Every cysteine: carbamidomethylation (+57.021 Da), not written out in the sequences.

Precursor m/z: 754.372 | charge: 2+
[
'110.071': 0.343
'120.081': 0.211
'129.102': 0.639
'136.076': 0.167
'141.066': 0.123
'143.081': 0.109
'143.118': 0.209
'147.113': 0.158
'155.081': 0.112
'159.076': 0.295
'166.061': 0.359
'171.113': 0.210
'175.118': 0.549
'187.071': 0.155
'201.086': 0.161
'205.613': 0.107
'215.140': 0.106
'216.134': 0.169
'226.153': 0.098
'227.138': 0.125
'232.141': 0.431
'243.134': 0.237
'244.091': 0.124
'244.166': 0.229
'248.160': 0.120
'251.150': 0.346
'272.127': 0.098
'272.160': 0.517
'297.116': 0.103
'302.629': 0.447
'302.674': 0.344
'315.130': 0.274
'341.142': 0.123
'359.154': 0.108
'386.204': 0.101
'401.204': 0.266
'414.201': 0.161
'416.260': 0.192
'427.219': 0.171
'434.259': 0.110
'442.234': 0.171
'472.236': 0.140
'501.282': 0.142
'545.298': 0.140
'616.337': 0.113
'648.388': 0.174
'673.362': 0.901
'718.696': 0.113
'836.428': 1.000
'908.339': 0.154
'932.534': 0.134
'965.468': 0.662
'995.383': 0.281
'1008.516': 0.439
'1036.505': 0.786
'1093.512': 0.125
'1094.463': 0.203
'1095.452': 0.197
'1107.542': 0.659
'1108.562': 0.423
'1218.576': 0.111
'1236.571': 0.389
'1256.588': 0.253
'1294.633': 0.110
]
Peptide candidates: {"TGIEAAEYGAEIQR": "99%"}
PTMs: none
Calculated mass: 1506.7314 Da
Cleavages seen: 11 of 13
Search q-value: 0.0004
From protein: Glutamyl-tRNA(Gln) amidotransferase subunit B, chloroplastic/mitochondrial (LOC100835563, I1ILA4)
Location: 229-242
Stretches of unproven order: T1-G2, I12-Q13
Marked peaks:
y7: 836.428
y6: 673.362
y9: 1036.505
y8: 965.468
y10: 1107.542
y1: 175.118
b3: 272.160
b2: 159.076
b4: 401.204
int IE: 243.134
a3: 244.166
int GI: 171.113
int GI-CO: 143.118
y3: 416.260
Y immonium: 136.076
int EA: 201.086
y4: 545.298
b5: 472.236
b2-H2O: 141.066
y5: 616.337
y11-H2O: 1218.576
int AA: 143.081
int IE-CO: 215.140

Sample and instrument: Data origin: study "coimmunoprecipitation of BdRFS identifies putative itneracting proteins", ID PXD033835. Species of origin: Brachypodium distachyon. Experimental condition: material: leaf; health: healthy; extract: co-immunoprecipitation eluate, in-gel trypsin digest. Peptides were produced with trypsin as the protease. Fragmentation was carried out by HCD, with Q Exactive HF as the instrument.